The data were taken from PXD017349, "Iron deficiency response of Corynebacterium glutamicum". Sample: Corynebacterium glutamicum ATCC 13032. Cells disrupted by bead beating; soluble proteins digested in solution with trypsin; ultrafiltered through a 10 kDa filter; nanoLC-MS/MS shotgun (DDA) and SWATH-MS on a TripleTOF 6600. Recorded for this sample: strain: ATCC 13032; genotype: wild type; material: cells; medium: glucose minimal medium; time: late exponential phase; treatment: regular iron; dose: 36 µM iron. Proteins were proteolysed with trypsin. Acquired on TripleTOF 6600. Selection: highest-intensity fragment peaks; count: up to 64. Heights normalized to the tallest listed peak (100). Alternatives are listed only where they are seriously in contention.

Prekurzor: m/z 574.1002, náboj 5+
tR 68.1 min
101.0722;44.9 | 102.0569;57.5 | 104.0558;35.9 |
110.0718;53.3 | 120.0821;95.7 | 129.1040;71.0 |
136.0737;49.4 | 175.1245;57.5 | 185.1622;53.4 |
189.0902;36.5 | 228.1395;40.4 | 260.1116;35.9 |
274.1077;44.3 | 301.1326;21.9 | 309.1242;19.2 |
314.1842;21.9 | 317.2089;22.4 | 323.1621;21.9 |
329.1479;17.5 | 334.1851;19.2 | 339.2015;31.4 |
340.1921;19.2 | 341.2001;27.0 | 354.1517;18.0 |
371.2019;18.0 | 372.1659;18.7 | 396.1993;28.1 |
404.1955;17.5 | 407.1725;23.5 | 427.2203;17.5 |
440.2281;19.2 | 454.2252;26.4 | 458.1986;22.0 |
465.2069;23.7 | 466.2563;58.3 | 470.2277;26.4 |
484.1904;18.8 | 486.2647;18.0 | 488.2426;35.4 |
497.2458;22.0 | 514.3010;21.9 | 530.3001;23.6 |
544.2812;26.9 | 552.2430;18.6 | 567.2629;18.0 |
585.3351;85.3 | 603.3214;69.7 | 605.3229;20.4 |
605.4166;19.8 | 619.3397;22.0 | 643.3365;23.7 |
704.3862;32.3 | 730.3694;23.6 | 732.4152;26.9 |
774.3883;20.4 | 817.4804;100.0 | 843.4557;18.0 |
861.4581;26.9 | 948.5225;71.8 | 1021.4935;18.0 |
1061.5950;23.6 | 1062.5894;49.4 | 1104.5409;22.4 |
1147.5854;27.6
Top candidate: IVSEGINSYKQETEGGILMITHYKR [60%]
Peaks accounted for: 817.4804 is y_6 | 585.3351 is y_4-H2O | 948.5225 is y_7 | 466.2563 is y_7-NH3++ | 102.0569 is imm. E | 175.1245 is y_1 | 110.0718 is imm. H | 136.0737 is imm. Y | 101.0722 is imm. Q | 104.0558 is imm. M | 704.3862 is y_5 | 1061.5950 is y_8 | 486.2647 is b_5